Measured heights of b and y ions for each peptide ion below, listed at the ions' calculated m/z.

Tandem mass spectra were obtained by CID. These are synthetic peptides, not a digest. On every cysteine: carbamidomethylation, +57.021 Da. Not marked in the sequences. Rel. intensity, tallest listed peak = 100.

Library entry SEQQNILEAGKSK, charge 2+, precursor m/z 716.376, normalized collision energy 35
217.082 | 4 <b2>; 234.145 | 11 <y2>; 310.174 | 1 <y6^2>; 345.140 | 6 <b3>; 362.240 | 6 <y3>; 366.716 | 1 <y7^2>; 419.261 | 24 <y4>; 423.258 | 1 <y8^2>; 473.199 | 7 <b4>; 490.298 | 59 <y5>;
544.309 | 5 <y10^2>; 587.242 | 12 <b5>; 599.807 | 100 <b11^2>; 608.338 | 60 <y11^2>; 619.341 | 54 <y6>; 643.323 | 3 <b12^2>; 672.859 | 11 <y12^2>; 700.326 | 27 <b6>; 732.425 | 79 <y7>; 813.410 | 11 <b7>;
845.509 | 26 <y8>; 942.453 | 21 <b8>; 959.552 | 53 <y9>; 1013.490 | 12 <b9>; 1070.511 | 20 <b10>; 1087.611 | 32 <y10>; 1198.606 | 11 <b11>; 1215.669 | 9 <y11>; 1285.638 | 7 <b12>

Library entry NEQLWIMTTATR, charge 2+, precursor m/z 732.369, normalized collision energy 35
244.093 | 7 <b2>; 276.167 | 6 <y2>; 347.204 | 10 <y3>; 372.151 | 29 <b3>; 397.215 | 1 <y7^2>; 448.251 | 21 <y4>; 485.235 | 41 <b4>; 490.255 | 1 <y8^2>; 546.797 | 1 <y9^2>; 549.299 | 43 <y5>;
610.826 | 16 <y10^2>; 671.315 | 32 <b5>; 675.348 | 17 <y11^2>; 680.340 | 76 <y6>; 784.399 | 33 <b6>; 793.424 | 69 <y7>; 915.439 | 17 <b7>; 979.503 | 100 <y8>; 1016.487 | 14 <b8>; 1092.587 | 34 <y9>;
1117.535 | 5 <b9>; 1188.572 | 4 <b10>; 1220.646 | 13 <y10>; 1289.620 | 5 <b11>

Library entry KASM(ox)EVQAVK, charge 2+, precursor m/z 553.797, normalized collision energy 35
200.139 | 4 <b2>; 246.181 | 6 <y2>; 282.128 | 1 <b5^2>; 287.171 | 1 <b3>; 317.218 | 5 <y3>; 331.663 | 2 <b6^2>; 337.198 | 1 <y6^2>; 395.692 | 3 <b7^2>; 431.210 | 5 <b8^2>; 434.207 | 2 <b4>;
445.277 | 3 <y4>; 454.231 | 2 <y8^2>; 480.745 | 2 <b9^2>; 544.345 | 100 <y5>; 563.249 | 3 <b5>; 662.318 | 4 <b6>; 673.388 | 7 <y6>; 790.376 | 7 <b7>; 820.423 | 1 <y7>; 861.413 | 14 <b8>;
907.455 | 19 <y8>; 960.482 | 21 <b9>; 978.492 | 27 <y9>

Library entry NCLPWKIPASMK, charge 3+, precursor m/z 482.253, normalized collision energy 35
147.113 | 2 <y1>; 183.096 | 1 <y3^2>; 218.615 | 1 <y4^2>; 267.141 | 41 <y5^2>; 275.081 | 24 <b2>; 278.153 | 1 <y2>; 323.683 | 5 <y6^2>; 365.185 | 3 <y3>; 388.165 | 16 <b3>; 400.200 | 8 <b6^2>;
436.222 | 7 <y4>; 456.742 | 38 <b7^2>; 505.268 | 2 <b8^2>; 529.297 | 74 <y9^2>; 533.275 | 100 <y5>; 540.787 | 1 <b9^2>; 584.303 | 1 <b10^2>; 585.839 | 53 <y10^2>; 646.359 | 11 <y6>; 649.823 | 3 <b11^2>;
671.297 | 25 <b5>; 774.454 | 1 <y7>; 799.392 | 17 <b6>; 912.476 | 7 <b7>; 960.534 | 1 <y8>; 1057.586 | 1 <y9>

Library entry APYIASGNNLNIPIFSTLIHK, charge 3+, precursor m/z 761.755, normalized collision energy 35
284.172 | 3 <y2>; 332.160 | 4 <b3>; 397.256 | 2 <y3>; 423.248 | 4 <y7^2>; 445.245 | 13 <b4>; 479.790 | 2 <y8^2>; 510.340 | 4 <y4>; 516.282 | 11 <b5>; 528.316 | 39 <y9^2>; 603.314 | 3 <b6>;
611.388 | 9 <y5>; 660.335 | 2 <b7>; 698.420 | 14 <y6>; 698.422 | 14 <y12^2>; 774.378 | 2 <b8>; 840.975 | 20 <y15^2>; 845.488 | 16 <y7>; 888.421 | 11 <b9>; 958.572 | 5 <y8>; 1001.505 | 7 <b10>;
1055.625 | 100 <y9>; 1058.083 | 24 <y19^2>; 1069.076 | 4 <b20^2>; 1106.610 | 1 <y20^2>; 1115.548 | 27 <b11>; 1168.709 | 3 <y10>; 1228.632 | 29 <b12>; 1282.752 | 6 <y11>; 1395.836 | 1 <y12>; 1438.769 | 1 <b14>

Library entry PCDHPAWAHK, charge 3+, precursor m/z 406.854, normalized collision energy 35
147.113 | 7 <y1>; 178.108 | 1 <y3^2>; 255.592 | 9 <b4^2>; 258.091 | 7 <b2>; 271.148 | 1 <y4^2>; 284.172 | 4 <y2>; 304.118 | 14 <b5^2>; 339.637 | 36 <b6^2>; 355.193 | 100 <y6^2>; 355.209 | 100 <y3>;
373.118 | 9 <b3>; 423.722 | 5 <y7^2>; 432.677 | 14 <b7^2>; 468.195 | 5 <b8^2>; 481.236 | 5 <y8^2>; 510.177 | 82 <b4>; 536.725 | 38 <b9^2>; 541.288 | 21 <y4>; 561.251 | 12 <y9^2>; 607.229 | 6 <b5>;
612.325 | 5 <y5>; 678.266 | 2 <b6>; 709.378 | 4 <y6>; 846.437 | 1 <y7>; 864.346 | 1 <b7>; 935.383 | 7 <b8>; 961.464 | 1 <y8>

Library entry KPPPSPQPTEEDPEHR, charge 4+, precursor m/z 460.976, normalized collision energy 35
156.593 | 1 <y2^2>; 162.108 | 1 <b3^2>; 175.119 | 1 <y1>; 180.096 | 1 <y4^3>; 210.634 | 1 <b4^2>; 218.438 | 1 <y5^3>; 221.114 | 1 <y3^2>; 226.155 | 7 <b2>; 254.150 | 3 <b5^2>; 261.452 | 1 <y6^3>;
269.640 | 6 <y4^2>; 302.676 | 1 <b6^2>; 304.467 | 1 <y7^3>; 312.178 | 1 <y2>; 323.208 | 1 <b3>; 327.154 | 1 <y5^2>; 338.149 | 1 <y8^3>; 366.706 | 40 <b7^2>; 370.500 | 14 <y9^3>; 420.261 | 9 <b4>;
441.220 | 2 <y3>; 445.537 | 28 <y11^3>; 474.548 | 1 <y12^3>; 506.720 | 2 <y8^2>; 506.899 | 2 <y13^3>; 507.293 | 16 <b5>; 530.277 | 1 <b10^2>; 538.273 | 8 <y4>; 539.250 | 8 <y14^3>; 555.247 | 100 <y9^2>;
556.262 | 29 <b15^3>; 594.798 | 6 <b11^2>; 604.345 | 3 <b6>; 619.276 | 2 <y10^2>; 652.312 | 1 <b12^2>; 653.300 | 1 <y5>; 667.802 | 3 <y11^2>; 700.838 | 1 <b13^2>; 711.318 | 1 <y12^2>; 732.404 | 3 <b7>;
759.845 | 1 <y13^2>; 765.360 | 1 <b14^2>; 782.343 | 1 <y6>; 808.371 | 1 <y14^2>; 911.385 | 1 <y7>; 930.504 | 1 <b9>; 1012.433 | 1 <y8>; 1109.486 | 1 <y9>; 1188.589 | 1 <b11>

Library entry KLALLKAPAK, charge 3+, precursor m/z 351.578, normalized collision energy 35
147.113 | 12 <y1>; 157.115 | 1 <b3^2>; 158.105 | 3 <y3^2>; 193.624 | 10 <y4^2>; 213.657 | 1 <b4^2>; 218.150 | 1 <y2>; 242.186 | 2 <b2>; 257.671 | 7 <y5^2>; 270.199 | 1 <b5^2>; 313.223 | 1 <b3>;
314.213 | 2 <y6^2>; 315.203 | 20 <y3>; 334.247 | 1 <b6^2>; 369.765 | 4 <b7^2>; 370.755 | 7 <y7^2>; 386.240 | 30 <y4>; 406.274 | 28 <y8^2>; 418.292 | 2 <b8^2>; 426.307 | 6 <b4>; 453.810 | 38 <b9^2>;
462.816 | 100 <y9^2>; 514.335 | 8 <y5>; 539.392 | 11 <b5>; 627.419 | 2 <y6>; 667.487 | 2 <b6>; 738.524 | 1 <b7>; 740.503 | 1 <y7>; 811.540 | 1 <y8>; 835.576 | 1 <b8>

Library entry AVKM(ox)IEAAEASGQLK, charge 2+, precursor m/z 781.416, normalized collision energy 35
260.197 | 2 <y2>; 299.208 | 3 <b3>; 366.698 | 1 <y7^2>; 380.207 | 1 <b7^2>; 388.255 | 1 <y3>; 415.726 | 1 <b8^2>; 445.277 | 8 <y4>; 446.243 | 6 <b4>; 502.256 | 1 <y10^2>; 532.309 | 13 <y5>;
559.282 | 12 <b11^2>; 559.327 | 12 <b5>; 587.792 | 1 <b12^2>; 603.346 | 19 <y6>; 632.316 | 3 <y12^2>; 651.822 | 3 <b13^2>; 688.370 | 25 <b6>; 696.364 | 100 <y13^2>; 708.364 | 5 <b14^2>; 732.389 | 27 <y7>;
745.898 | 5 <y14^2>; 759.407 | 13 <b7>; 803.426 | 27 <y8>; 830.444 | 9 <b8>; 874.463 | 41 <y9>; 959.487 | 9 <b9>; 1003.505 | 50 <y10>; 1030.524 | 8 <b10>; 1116.589 | 36 <y11>; 1117.556 | 22 <b11>;
1174.577 | 1 <b12>; 1263.625 | 34 <y12>; 1302.636 | 5 <b13>; 1391.720 | 2 <y13>; 1415.720 | 4 <b14>

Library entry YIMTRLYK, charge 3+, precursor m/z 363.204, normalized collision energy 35
147.113 | 1 <y1>; 212.134 | 1 <y3^2>; 277.155 | 10 <b2>; 290.184 | 1 <y4^2>; 310.176 | 1 <y2>; 333.176 | 1 <b5^2>; 340.708 | 3 <y5^2>; 406.228 | 100 <y6^2>; 408.195 | 1 <b3>; 423.260 | 1 <y3>;
462.770 | 17 <y7^2>; 471.249 | 1 <b7^2>; 509.243 | 1 <b4>; 579.361 | 1 <y4>; 665.344 | 1 <b5>; 680.409 | 1 <y5>; 778.428 | 1 <b6>; 811.449 | 1 <y6>